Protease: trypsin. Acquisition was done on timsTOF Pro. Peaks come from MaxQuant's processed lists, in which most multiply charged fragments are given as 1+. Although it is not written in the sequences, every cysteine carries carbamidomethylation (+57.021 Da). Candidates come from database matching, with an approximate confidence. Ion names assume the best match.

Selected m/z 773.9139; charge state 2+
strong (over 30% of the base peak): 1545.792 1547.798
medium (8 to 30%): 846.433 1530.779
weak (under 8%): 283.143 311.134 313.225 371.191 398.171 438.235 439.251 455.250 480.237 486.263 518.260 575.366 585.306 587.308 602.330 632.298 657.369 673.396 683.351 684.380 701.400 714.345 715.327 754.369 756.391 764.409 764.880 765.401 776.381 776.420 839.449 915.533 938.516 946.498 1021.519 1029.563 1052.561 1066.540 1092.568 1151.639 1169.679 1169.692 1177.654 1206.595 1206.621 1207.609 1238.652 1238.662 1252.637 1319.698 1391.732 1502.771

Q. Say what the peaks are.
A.
438.24: b5-NH3
518.26: y4
585.31: b6-NH3
602.33: b6
632.30: y5
684.38: b7-NH3
701.40: b7
765.40: precursor-NH3++
846.43: y6
915.53: b8
1029.56: b9
1092.57: y8
1206.62: y9
1319.70: y10

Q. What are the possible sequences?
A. GVAINFVK[+86.0368]NDDIR
Estimated probability: 90%

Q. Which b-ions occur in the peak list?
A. b6, b7, b8 and b9.

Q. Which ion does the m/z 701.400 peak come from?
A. The signal at m/z 701.400 corresponds to b7, namely the first 7 residues (GVAINFV), charge 1+.